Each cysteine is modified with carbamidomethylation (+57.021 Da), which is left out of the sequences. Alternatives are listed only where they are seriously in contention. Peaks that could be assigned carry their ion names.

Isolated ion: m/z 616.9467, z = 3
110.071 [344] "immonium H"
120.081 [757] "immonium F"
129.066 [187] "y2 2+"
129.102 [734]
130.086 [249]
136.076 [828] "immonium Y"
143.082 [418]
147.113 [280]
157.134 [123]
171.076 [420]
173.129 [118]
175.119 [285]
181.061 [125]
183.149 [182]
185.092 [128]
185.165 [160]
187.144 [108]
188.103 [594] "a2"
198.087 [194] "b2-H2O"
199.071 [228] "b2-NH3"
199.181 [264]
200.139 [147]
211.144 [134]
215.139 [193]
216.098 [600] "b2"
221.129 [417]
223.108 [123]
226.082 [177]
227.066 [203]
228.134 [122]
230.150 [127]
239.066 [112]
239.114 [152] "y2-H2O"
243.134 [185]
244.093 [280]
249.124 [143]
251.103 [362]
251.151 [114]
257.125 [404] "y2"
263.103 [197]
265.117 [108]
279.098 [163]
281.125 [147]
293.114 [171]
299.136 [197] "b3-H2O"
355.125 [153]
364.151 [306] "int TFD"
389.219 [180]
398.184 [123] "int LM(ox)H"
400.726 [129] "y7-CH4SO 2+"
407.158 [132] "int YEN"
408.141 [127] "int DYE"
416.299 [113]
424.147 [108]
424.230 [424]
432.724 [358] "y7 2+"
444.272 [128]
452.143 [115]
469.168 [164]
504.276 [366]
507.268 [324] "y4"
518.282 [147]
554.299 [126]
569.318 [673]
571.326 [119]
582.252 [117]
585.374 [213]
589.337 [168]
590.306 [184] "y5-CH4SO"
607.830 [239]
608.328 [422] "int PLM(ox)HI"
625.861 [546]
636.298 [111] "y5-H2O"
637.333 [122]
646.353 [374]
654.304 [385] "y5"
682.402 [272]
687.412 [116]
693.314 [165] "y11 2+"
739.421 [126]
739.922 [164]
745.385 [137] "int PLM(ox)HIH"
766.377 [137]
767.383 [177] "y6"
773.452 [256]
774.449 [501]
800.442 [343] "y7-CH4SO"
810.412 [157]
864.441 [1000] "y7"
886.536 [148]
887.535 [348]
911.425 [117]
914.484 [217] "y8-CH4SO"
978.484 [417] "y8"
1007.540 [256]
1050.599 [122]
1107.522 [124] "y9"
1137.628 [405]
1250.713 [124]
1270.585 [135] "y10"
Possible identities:
1. NTTFDYENPLM(ox)HIHT [99%]
PTMs: oxidation on M11 | Chemical formula: C81H117N21O27S | Precursor neutral mass: 1847.818 Da | Order not shown by the fragments: N1-T2, T3-F4, H12-I13, H14-T15

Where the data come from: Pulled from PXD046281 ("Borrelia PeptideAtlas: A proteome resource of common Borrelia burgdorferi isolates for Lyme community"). This one is from Borreliella burgdorferi. Conditions of this sample: run type: fraction series; strain: B31-5A4; extract: total proteome, high pH reversed-phase fractionation; fraction: fraction 2.